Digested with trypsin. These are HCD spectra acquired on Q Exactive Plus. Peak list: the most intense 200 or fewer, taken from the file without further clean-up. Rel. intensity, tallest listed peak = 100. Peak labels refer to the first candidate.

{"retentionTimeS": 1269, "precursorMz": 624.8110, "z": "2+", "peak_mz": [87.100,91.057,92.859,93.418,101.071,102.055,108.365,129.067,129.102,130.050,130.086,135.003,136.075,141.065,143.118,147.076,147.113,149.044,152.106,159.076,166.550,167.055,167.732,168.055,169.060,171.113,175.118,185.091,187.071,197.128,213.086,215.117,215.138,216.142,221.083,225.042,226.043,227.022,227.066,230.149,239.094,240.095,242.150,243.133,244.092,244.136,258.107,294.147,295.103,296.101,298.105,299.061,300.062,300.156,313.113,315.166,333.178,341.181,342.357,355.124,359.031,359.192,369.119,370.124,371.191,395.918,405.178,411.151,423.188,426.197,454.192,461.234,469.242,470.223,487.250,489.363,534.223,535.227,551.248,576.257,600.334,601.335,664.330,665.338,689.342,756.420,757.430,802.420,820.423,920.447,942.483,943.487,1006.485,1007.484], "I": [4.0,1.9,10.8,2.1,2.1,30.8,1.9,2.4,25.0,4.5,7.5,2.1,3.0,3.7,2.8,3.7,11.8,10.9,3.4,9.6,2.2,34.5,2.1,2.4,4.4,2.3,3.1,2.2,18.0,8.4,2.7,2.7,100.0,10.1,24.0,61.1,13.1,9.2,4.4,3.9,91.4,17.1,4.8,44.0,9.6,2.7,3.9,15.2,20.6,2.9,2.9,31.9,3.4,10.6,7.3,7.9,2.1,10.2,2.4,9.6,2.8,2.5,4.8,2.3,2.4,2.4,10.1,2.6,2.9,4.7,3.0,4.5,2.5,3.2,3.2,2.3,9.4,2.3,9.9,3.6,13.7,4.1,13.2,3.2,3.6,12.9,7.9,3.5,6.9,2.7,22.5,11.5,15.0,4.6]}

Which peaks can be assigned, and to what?
101.07 = imm(Q), 102.06 = imm(E), 129.10 = y1-H2O, 130.09 = y1-NH3, 147.11 = y1, 215.14 = a2, 216.14 = a2 isotope, 230.15 = y2-CH4SO, 243.13 = b2, 244.09 = internal-GEG, 244.14 = b2 isotope, 294.15 = y2, 300.16 = b3, 359.19 = y3-CH4SO, 371.19 = internal-LQE, 405.18 = y3-H2O, 423.19 = y3, 487.25 = y4-CH4SO, 534.22 = y4-NH3, 535.23 = y4-NH3 isotope, 551.25 = y4, 600.33 = y5-CH4SO, 601.34 = y5-CH4SO isotope, 664.33 = y5, 665.34 = y5 isotope, 756.42 = y7-CH4SO, 757.43 = y7-CH4SO isotope, 802.42 = y7-H2O, 820.42 = y7, 942.48 = y9-CH4SO, 943.49 = y9-CH4SO isotope, 1006.49 = y9, 1007.48 = y9 isotope

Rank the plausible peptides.
LEGEGVLQEM(+15.99)K [99%]

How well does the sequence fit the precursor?
The m/z calculates to 624.8107, so the error is +0.6 ppm.

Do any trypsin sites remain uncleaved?
It has none.